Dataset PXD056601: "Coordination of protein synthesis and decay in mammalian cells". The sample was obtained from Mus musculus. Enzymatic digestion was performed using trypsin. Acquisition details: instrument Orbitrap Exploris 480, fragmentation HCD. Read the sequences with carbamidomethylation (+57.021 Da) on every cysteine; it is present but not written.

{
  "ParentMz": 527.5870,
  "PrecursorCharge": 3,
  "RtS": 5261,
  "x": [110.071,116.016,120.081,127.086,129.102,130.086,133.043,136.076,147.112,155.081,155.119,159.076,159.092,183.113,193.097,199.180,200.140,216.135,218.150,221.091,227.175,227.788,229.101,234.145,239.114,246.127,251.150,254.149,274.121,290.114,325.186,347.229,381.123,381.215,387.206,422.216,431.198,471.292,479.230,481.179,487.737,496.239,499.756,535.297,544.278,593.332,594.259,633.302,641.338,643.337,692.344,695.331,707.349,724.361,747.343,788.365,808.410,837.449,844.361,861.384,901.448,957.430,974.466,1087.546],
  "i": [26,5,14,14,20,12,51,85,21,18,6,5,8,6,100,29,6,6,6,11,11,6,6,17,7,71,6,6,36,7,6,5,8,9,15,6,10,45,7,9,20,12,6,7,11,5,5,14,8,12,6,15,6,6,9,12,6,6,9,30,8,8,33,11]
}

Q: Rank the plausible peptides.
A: GYCLIINNHDFSK [high, 99%]

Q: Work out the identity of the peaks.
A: 110.071: imm(H) | 120.081: imm(F) | 129.102: y1-H2O | 130.086: y1-NH3 | 133.043: imm(C(cam)) | 136.076: imm(Y) | 147.112: y1 | 193.097: a2 | 199.180: internal LI-CO | 216.135: y2-H2O | 221.091: b2 | 227.175: internal LI | 234.145: y2 | 246.127: internal CL-CO | 274.121: internal CL | 381.123: b3 | 381.215: y3 | 387.206: internal CLI | 431.198: y7++ | 479.230: y8-NH3++ | 481.179: internal NNHD | 487.737: y8++ | 496.239: y4 | 544.278: y9++ | 633.302: y5 | 747.343: y6 | 844.361: y7-NH3 | 861.384: y7 | 957.430: y8-NH3 | 974.466: y8 | 1087.546: y9

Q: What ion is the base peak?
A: That's a2 at m/z 193.097, in other words the first 2 residues (GY), charge 1+, minus CO.

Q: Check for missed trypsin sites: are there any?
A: None were missed.

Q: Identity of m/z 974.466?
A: m/z 974.466 is identified as y8, representing the last 8 residues (INNHDFSK), charge 1+.